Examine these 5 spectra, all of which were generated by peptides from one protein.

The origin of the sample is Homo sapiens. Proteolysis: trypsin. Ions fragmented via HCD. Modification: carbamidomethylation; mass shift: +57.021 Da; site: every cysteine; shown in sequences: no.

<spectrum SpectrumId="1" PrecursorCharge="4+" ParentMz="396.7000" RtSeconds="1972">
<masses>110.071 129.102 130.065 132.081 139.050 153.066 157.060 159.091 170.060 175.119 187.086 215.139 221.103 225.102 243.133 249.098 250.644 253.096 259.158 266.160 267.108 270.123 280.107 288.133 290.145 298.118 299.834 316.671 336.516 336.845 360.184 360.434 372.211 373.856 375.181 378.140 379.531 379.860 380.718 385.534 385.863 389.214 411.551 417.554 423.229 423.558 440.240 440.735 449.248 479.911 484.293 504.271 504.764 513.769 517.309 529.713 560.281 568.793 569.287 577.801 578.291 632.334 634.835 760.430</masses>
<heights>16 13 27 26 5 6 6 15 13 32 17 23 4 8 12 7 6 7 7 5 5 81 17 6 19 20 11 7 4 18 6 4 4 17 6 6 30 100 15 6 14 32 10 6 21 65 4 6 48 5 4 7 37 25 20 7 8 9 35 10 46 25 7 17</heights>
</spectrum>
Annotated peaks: 175.12 -> y1 +R, 290.15 -> y2 +D, 389.21 -> y3 +V, 517.31 -> y4 +K, 259.16 -> y4(2+), 632.33 -> y5 +D, 316.67 -> y5(2+), 760.43 -> y6 +K, 380.72 -> y6(2+), 449.25 -> y7(2+) +H, 299.83 -> y7(3+), 513.77 -> y8(2+) +Q(+0.98), 578.29 -> y9(2+) +E, 385.86 -> y9(3+), 634.84 -> y10(2+) +L, 423.56 -> y10(3+), 250.64 -> y4-17(2+), 440.24 -> y7-18(2+), 440.74 -> y7-17(2+), 504.76 -> y8-18(2+), 569.29 -> y9-18(2+), 298.12 -> b2-18, 288.13 -> a2, 215.14 -> LE-28 internal, 243.13 -> LE internal, 266.16 -> HK internal, 267.11 -> Q(+0.98)H internal, 110.07 -> imm. H, 159.09 -> imm. W
Rank 1: EWLEQ(+0.98)HKDKVDR (99%)

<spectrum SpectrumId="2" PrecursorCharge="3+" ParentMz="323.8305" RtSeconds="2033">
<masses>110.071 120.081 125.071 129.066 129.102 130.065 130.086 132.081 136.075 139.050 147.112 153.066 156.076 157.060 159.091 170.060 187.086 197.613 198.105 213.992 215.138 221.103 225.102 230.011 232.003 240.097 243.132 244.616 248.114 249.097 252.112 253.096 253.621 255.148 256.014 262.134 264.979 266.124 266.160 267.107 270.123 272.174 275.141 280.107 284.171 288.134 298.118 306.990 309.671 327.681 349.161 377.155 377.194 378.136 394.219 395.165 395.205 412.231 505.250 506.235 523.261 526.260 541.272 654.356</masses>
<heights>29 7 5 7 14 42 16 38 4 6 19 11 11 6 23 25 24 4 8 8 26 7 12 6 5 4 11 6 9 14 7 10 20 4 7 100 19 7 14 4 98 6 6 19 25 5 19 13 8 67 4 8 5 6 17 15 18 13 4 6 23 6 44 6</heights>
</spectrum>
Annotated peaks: 147.11 -> y1 +K, 284.17 -> y2 +H, 412.23 -> y3 +Q, 541.27 -> y4 +E, 654.36 -> y5 +L, 327.68 -> y5(2+), 129.10 -> y1-18, 130.09 -> y1-17, 266.16 -> y2-18, 394.22 -> y3-18, 395.21 -> y3-17, 198.11 -> y3-17(2+), 523.26 -> y4-18, 262.13 -> y4-18(2+), 298.12 -> b2-18, 288.13 -> a2, 377.16 -> EQH-18 internal, 395.17 -> EQH internal, 110.07 -> imm. H, 159.09 -> imm. W
Rank 1: EWLEQHK (99%)

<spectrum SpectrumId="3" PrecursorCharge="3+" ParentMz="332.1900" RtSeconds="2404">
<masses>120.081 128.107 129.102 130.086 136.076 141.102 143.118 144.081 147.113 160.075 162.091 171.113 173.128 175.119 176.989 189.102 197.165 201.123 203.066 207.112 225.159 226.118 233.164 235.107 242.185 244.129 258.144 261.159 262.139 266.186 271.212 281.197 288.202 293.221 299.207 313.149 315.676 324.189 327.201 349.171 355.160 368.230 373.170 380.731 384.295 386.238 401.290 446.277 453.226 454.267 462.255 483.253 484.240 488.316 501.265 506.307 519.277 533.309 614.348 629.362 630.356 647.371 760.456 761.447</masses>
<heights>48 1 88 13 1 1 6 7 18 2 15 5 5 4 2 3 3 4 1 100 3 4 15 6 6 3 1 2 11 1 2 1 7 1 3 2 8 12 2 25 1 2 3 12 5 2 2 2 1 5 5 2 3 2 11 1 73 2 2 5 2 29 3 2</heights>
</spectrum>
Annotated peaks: 147.11 -> y1 +K, 262.14 -> y2 +D, 349.17 -> y3 +S, 462.26 -> y4 +L, 519.28 -> y5 +G, 647.37 -> y6 +K, 324.19 -> y6(2+), 760.46 -> y7 +L, 380.73 -> y7(2+), 454.27 -> y8(2+) +F, 235.11 -> b2 +SF, 533.31 -> b5 +LKG, 129.10 -> y1-18, 130.09 -> y1-17, 244.13 -> y2-18, 501.27 -> y5-18, 315.68 -> y6-17(2+), 629.36 -> b6-17, 207.11 -> a2, 143.12 -> GL-28 internal, 171.11 -> GL internal, 173.13 -> LS-28 internal, 201.12 -> LS internal, 203.07 -> SD internal, 233.16 -> FL-28 internal, 242.19 -> LK internal, 258.14 -> GLS internal, 261.16 -> FL internal, 299.21 -> LKG internal, 373.17 -> GLSD internal, 386.24 -> KGLS internal, 446.28 -> FLKG internal, 120.08 -> imm. F
Rank 1: SFLKGLSDK (99%)

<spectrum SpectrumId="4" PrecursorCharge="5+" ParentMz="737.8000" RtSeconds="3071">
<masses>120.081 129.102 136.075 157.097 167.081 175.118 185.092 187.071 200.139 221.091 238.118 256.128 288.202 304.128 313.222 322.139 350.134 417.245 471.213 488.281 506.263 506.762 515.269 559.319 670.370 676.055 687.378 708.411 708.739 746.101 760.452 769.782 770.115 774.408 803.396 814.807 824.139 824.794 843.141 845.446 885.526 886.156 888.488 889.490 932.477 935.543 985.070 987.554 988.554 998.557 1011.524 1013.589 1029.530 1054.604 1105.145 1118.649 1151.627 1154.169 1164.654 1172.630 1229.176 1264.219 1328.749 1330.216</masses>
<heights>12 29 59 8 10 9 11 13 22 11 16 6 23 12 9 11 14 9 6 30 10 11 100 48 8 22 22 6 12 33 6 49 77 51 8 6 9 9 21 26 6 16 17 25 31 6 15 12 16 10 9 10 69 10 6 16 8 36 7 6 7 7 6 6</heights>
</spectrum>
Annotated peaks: 175.12 -> y1 +R, 288.20 -> y2 +L, 417.25 -> y3 +E, 488.28 -> y4 +A, 559.32 -> y5 +A, 687.38 -> y6 +Q, 774.41 -> y7 +S, 845.45 -> y8 +A, 932.48 -> y9 +S, 1029.53 -> y10 +P, 515.27 -> y10(2+), 200.14 -> b2 +AK, 313.22 -> b3 +I, 935.54 -> b17(2+), 985.07 -> b18(2+) +V, 1013.59 -> b19(2+) +G, 676.06 -> b19(3+), 708.41 -> b20(3+) +P, 1118.65 -> b21(2+) +I, 746.10 -> b21(3+), 1154.17 -> b22(2+) +A, 769.78 -> b22(3+), 824.14 -> b23(3+) +Y, 1264.22 -> b24(2+) +G, 843.14 -> b24(3+), 886.16 -> b25(3+) +E, 1011.52 -> y10-18, 506.26 -> y10-18(2+), 129.10 -> VG-28 internal, 157.10 -> VG internal, 167.08 -> PS-18 internal, 185.09 -> PS internal, 187.07 -> GE internal, 221.09 -> GY internal, 238.12 -> PSA-18 internal, 256.13 -> PSA internal, 350.13 -> YGE internal, 136.08 -> imm. Y, 506.76 -> y10-18(2+) isotope, 770.12 -> b22(3+) isotope
Rank 1: AKITGGYRLPAKYVIHTVGPIAYGEPSASQAAELR (99%)

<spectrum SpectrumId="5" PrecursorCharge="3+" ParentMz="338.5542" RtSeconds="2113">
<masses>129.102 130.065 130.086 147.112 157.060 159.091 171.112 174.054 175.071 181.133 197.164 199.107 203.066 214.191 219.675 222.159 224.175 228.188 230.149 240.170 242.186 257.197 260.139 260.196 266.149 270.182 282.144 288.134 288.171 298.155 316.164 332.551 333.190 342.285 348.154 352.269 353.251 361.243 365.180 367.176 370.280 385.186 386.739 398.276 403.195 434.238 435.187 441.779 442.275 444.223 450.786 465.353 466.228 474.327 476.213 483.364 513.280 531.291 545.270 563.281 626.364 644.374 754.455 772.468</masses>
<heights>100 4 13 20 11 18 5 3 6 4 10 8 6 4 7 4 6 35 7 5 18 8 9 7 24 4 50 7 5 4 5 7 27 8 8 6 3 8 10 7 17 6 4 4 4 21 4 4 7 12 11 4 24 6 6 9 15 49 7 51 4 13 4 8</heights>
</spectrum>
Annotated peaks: 147.11 -> y1 +K, 333.19 -> y2 +W, 434.24 -> y3 +T, 531.29 -> y4 +P, 266.15 -> y4(2+), 644.37 -> y5 +I, 772.47 -> y6 +K, 386.74 -> y6(2+), 450.79 -> y7(2+) +K, 242.19 -> b2 +LK, 370.28 -> b3 +K, 483.36 -> b4 +I, 129.10 -> y1-18, 130.09 -> y1-17, 316.16 -> y2-17, 513.28 -> y4-18, 626.36 -> y5-18, 754.46 -> y6-18, 441.78 -> y7-18(2+), 442.28 -> y7-17(2+), 224.18 -> b2-18, 352.27 -> b3-18, 353.25 -> b3-17, 465.35 -> b4-18, 214.19 -> a2, 342.29 -> a3, 332.55 -> precursor-18(3+), 171.11 -> PT-28 internal, 199.11 -> PT internal, 257.20 -> KK internal, 260.14 -> TW-28 internal, 288.13 -> TW internal, 367.18 -> PTW-18 internal, 385.19 -> PTW internal, 159.09 -> imm. W
Rank 1: LKKIPTWK (99%)

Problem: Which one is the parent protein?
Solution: ADP-ribose glycohydrolase MACROD1 (MACROD1, Q9BQ69).

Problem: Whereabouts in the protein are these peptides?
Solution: SFLKGLSDK (100-108), LKKIPTWK (122-129), AKITGGYRLPAKYVIHTVGPIAYGEPSASQAAELR (210-244), EWLEQHK (289-295), EWLEQHKDKVDR (289-300).

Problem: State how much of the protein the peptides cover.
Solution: Covered: 64 of 325 residues = 20%.